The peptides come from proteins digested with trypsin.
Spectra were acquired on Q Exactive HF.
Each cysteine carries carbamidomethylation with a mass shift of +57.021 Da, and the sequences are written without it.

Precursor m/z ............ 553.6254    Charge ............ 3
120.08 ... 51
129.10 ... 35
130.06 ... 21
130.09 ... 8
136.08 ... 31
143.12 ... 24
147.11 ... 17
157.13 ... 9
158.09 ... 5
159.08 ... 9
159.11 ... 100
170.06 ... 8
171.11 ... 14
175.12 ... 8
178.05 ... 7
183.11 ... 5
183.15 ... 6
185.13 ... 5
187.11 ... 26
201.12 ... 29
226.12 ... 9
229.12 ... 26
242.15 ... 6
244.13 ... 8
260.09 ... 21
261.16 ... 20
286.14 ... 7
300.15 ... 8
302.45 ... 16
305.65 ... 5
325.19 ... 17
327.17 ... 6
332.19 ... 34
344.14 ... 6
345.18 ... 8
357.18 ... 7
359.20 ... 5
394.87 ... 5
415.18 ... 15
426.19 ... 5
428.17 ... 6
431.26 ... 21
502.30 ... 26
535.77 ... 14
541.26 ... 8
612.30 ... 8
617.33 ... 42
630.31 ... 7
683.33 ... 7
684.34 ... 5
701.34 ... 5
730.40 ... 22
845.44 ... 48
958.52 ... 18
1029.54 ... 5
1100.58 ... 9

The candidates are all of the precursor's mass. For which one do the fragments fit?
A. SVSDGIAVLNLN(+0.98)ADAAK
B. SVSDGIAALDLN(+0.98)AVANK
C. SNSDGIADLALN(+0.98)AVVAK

B, peptide SVSDGIAALDLN(+0.98)AVANK.

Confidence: 0.99
Fragment ions: 159.11 a2; 845.44 y8; 617.33 y6; 129.10 y1-H2O; 332.19 y3; 201.12 int(LD-CO); 229.12 int(LD); 502.30 y5; 187.11 b2; 143.12 int(GI-CO); 730.40 y7; 431.26 y4; 260.09 int(SDG); 261.16 y2; 958.52 y9; 147.11 y1; 415.18 int(DLN(+0.98)A); 171.11 int(GI); 1100.58 y11; 157.13 int(IA-CO); 541.26 b6-H2O; 612.30 b7-H2O; 300.15 int(ALD); 130.09 y1-NH3; 244.13 y2-NH3; 630.31 b7; 683.33 b8-H2O; 286.14 int(DGI); 357.18 int(DGIA); 344.14 int(DLN(+0.98)); 428.17 b5-H2O; 242.15 int(GIA); 701.34 b8; 185.13 int(IA); 1029.54 y10